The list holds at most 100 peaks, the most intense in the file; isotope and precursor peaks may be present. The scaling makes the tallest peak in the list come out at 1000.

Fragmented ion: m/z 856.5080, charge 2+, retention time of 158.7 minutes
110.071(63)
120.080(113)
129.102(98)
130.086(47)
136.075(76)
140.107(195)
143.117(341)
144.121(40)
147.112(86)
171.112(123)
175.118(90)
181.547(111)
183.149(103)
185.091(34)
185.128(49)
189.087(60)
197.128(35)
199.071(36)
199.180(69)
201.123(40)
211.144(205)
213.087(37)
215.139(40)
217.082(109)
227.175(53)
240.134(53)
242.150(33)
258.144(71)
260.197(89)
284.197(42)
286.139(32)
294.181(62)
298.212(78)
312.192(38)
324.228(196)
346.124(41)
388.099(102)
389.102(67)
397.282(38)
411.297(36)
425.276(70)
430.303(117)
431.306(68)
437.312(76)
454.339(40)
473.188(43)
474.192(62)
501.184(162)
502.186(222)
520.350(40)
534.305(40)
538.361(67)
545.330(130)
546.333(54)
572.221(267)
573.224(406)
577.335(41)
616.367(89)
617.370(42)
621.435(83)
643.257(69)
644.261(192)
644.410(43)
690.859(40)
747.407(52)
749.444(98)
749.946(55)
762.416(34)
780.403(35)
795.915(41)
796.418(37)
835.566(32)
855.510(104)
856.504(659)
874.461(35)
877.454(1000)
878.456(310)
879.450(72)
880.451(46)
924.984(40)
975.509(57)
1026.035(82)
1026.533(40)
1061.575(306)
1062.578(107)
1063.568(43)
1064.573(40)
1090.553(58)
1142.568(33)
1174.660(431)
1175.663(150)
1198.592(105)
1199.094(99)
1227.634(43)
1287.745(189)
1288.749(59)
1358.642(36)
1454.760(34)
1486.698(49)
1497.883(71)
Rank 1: LTPLILK[+56.0262]PFGNSISR (fairly confident, 90%)
PTMs: propionylation on K7 | Formula: C80H134N20O21 | Bond coverage: 8 of 14 | Organism: Homo sapiens
Peak identities: 175.118 (y1) | 780.403 (y7) | 877.454 (y8) | 1061.575 (y9) | 1174.660 (y10) | 1287.745 (y11) | 1497.883 (y13) | 749.444 (y13^2+) | 215.139 (b2) | 312.192 (b3) | 425.276 (b4) | 538.361 (b5) | 835.566 (b7) | 197.128 (b2-H2O) | 294.181 (b3-H2O) | 520.350 (b5-H2O) | 284.197 (a3) | 397.282 (a4) | 324.228 (internal-PLI) | 411.297 (internal-ILK[+56.0262]) | 437.312 (internal-PLIL) | 621.435 (internal-PLILK[+56.0262]) | 120.080 (F immonium) | 749.946 (y13^2+ iso1) | 878.456 (y8 iso1) | 1062.578 (y9 iso1) | 1175.663 (y10 iso1) | 1288.749 (y11 iso1)

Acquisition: Species listed for the study: Escherichia coli and Homo sapiens. Conditions of this sample: strain: A549; material: cells; treatment: no fixation; dose: 1 mM labeling reagent; time: 30 min labeling; medium: Ham's F-12K with 10% FBS. The peptides come from proteins digested with trypsin. MS/MS on Orbitrap Eclipse, fragmentation by HCD.